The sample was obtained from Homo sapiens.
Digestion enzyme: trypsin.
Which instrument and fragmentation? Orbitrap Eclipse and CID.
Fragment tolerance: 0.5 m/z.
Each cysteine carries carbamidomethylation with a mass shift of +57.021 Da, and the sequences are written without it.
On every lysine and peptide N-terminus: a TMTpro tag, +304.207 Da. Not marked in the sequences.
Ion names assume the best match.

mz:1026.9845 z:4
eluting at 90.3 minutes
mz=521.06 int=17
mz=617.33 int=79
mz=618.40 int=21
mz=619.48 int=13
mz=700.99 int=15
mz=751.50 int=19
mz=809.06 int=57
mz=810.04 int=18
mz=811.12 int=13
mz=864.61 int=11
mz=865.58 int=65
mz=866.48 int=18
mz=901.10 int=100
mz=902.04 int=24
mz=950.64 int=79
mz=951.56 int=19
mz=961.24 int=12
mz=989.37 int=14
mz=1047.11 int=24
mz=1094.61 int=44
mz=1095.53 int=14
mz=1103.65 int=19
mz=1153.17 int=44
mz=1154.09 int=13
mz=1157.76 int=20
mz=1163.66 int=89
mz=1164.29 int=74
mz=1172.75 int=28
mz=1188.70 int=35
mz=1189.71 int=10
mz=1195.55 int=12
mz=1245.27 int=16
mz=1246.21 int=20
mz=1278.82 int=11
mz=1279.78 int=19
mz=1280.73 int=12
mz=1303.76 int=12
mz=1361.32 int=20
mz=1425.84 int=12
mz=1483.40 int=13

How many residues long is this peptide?
30 residues.

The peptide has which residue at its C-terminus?
The residue is lysine (K).

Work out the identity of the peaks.
700.99 = y8 2+, 751.50 = y9 2+, 809.06 = y10 2+, 901.10 = y12 2+, 950.64 = y13 2+, 1172.75 = y17 2+, 1246.21 = y18 2+, 1303.76 = y19 2+, 1361.32 = y20 2+, 1483.40 = y22 2+, 989.37 = y22 3+, 617.33 = b3, 1047.11 = b16 2+, 1103.65 = b17 2+, 1153.17 = b18 2+, 1188.70 = b19 2+, 1245.27 = b20 2+, 864.61 = b6-H2O, 1094.61 = b17-H2O 2+, 865.58 = y11 2+ or b6-NH3, 1163.66 = y27 3+ or y17-H2O 2+, 1425.84 = y21 2+ or b23-H2O 2+, 618.40 = b3 13C

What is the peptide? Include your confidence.
  SPQPPAEEDEDDFDDTLVAIDTYNCDLHFK (99%)